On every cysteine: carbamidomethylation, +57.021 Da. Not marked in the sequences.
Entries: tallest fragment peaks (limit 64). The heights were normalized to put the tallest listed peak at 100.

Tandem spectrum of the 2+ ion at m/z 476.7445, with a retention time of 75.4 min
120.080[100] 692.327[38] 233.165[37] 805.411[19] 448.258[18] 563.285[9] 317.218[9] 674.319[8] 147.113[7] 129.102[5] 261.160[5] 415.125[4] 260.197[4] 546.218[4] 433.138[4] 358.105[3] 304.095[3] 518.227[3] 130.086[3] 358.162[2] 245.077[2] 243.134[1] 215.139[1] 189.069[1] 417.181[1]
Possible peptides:
  FLEDMGLK - secure
PTMs: none
Theoretical neutral mass: 951.4736 Da
Mass error: +0.9 ppm
Intensity explained: 95%
Bond coverage: 7 of 7
Neutral mass: 951.474 Da
Stretches of unproven order: none
Fragment annotation: 120.080: immonium F, 129.102: y1-H2O, 130.086: y1-NH3, 147.113: y1, 189.069: internal-MG, 215.139: internal-LE-CO, 233.165: a2, 243.134: internal-LE, 245.077: internal-ED, 260.197: y2, 261.160: b2, 304.095: internal-DMG, 317.218: y3, 358.162: internal-LED, 417.181: internal-DMGL, 433.138: internal-EDMG, 448.258: y4, 563.285: y5, 674.319: y6-H2O, 692.327: y6, 805.411: y7

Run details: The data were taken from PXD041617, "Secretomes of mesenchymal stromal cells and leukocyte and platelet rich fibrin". The sample was sourced from Homo sapiens. The sample: material: L-PRF conditioned medium; extract: conditioned medium, 3 kDa ultrafiltration. The proteins were cleaved with trypsin. Acquired on LTQ Orbitrap Elite with HCD.